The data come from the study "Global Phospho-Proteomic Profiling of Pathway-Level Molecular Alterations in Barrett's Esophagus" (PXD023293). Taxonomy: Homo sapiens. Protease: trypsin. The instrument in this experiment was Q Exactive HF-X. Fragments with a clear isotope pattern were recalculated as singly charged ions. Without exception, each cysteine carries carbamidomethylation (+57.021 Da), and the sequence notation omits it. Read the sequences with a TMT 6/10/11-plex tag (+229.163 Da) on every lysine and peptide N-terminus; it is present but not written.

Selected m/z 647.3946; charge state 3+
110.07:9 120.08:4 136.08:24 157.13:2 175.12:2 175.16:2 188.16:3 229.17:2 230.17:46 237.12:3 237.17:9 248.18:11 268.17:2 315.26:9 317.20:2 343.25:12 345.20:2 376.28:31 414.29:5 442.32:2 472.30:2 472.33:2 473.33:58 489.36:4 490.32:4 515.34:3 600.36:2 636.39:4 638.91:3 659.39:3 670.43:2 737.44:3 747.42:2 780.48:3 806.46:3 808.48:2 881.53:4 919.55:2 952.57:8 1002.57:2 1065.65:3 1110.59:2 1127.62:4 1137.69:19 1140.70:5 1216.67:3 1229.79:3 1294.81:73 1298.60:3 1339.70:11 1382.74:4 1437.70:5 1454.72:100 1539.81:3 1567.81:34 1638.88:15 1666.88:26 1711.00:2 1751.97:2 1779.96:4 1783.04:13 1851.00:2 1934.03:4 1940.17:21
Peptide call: DGEFTLTTLKK
Confidence: tentative
Fragment ions:
- whole tag, 230.17
- y1, 376.28
- p, 1940.17
- Imm-F, 120.08
- a1, 317.20
- b1, 345.20